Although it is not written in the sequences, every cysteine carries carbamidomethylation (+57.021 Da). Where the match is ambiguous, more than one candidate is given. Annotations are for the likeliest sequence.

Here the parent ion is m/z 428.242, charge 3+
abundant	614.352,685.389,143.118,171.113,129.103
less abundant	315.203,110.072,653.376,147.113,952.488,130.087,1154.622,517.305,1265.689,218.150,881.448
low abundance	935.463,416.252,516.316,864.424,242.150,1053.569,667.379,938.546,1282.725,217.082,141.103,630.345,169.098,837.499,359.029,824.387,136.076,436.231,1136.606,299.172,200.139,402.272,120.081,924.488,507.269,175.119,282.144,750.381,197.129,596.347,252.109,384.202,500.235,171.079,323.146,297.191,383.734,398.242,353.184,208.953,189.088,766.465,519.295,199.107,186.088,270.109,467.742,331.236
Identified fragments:
* 147.113 = y1 +K
* 218.150 = y2 +A
* 331.236 = y3 +I
* 402.272 = y4 +A
* 516.316 = y5 +N
* 653.376 = y6 +H
* 766.465 = y7 +L
* 383.734 = y7++
* 837.499 = y8 +A
* 938.546 = y9 +T
* 1053.569 = y10 +D
* 1154.622 = y11 +T
* 630.345 = b6
* 384.202 = b7++ +H
* 881.448 = b8 +N
* 952.488 = b9 +A
* 1136.606 = b11 +IA
* 129.103 = y1-H2O
* 130.087 = y1-NH3
* 200.139 = y2-H2O
* 500.235 = b5-NH3
* 750.381 = b7-NH3
* 864.424 = b8-NH3
* 935.463 = b9-NH3
* 467.742 = b9-H2O++
* 924.488 = a9
* 299.172 = internal NAI
* 323.146 = internal HNA
* 436.231 = internal ALHN
* 110.072 = imm. H
Match: KTDTALHNAIAK [confident, 99%]
Molecular formula: C55H95N17O18
Calculated monoisotopic mass: 1281.7041 Da
Intensity explained: 37%
Cleavages seen: 11 of 11
Protein match: Clathrin heavy chain (Tb10.70.0830, Q38B01)
Residues: 885-896
Taxon: Trypanosoma brucei
Order not fixed by the main ion series: none

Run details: The biological material was derived from Trypanosoma brucei. Sample conditions: material: cells; time: bloodstream form. Peptides were produced with trypsin as the protease. MS/MS acquired on Q Exactive. Fragment m/z values are singly charged equivalents where a charge could be assigned, and as recorded otherwise.